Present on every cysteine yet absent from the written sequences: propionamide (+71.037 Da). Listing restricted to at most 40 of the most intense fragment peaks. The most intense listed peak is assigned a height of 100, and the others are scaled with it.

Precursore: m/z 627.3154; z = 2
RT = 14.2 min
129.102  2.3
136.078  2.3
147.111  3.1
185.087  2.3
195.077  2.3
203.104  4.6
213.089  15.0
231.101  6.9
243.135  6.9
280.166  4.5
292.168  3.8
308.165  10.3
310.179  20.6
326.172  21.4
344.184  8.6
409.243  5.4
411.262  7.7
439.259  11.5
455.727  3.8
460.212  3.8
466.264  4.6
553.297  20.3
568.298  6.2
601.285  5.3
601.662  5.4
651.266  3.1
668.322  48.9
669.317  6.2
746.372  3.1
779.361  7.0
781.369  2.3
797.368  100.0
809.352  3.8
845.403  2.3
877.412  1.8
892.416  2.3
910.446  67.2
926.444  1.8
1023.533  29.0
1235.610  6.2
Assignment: ETLLEDSGVYK
Estimated confidence: confident
Lower-ranked matches: none
Chemical formula: C55H88N12O21; Monoisotopic mass: 1252.6187 Da; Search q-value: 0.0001; Source protein: Titin (A0A8C4IIF1); Residues: 724-734; Organism: Dicentrarchus labrax; Neutral mass: 1252.616 Da; Residues whose order the peaks leave open: E1-T2
Assignments: y1-H2O = 129.102; Imm-Y = 136.078; y1 = 147.111; a2 = 203.104; b2-H2O = 213.089; b2 = 231.101; internal LE = 243.135; y2 = 310.179; b3-H2O = 326.172; b3 = 344.184; y3 = 409.243; b4-H2O = 439.259; y8++ = 455.727; y4 = 466.264; y5 = 553.297; b5-H2O = 568.298; y6 = 668.322; y7-H2O = 779.361; y7 = 797.368; b8 = 845.403; y8 = 910.446; b9-H2O = 926.444; y9 = 1023.533

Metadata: Sample origin: Dicentrarchus labrax. The study tests how high pressure processing (600 MPa, 25 °C, 5 min) affects the quality and shelf life of European sea bass fillets stored at 2 °C, compared with unprocessed control fillets. Label-free SWATH-MS proteomics was run on pooled myofibrillar and sarcoplasmic protein extracts from control and processed fillets after short-term and long-term storage. The sample: run type: pooled QC. The digestion used trypsin. Spectra from TripleTOF 5600.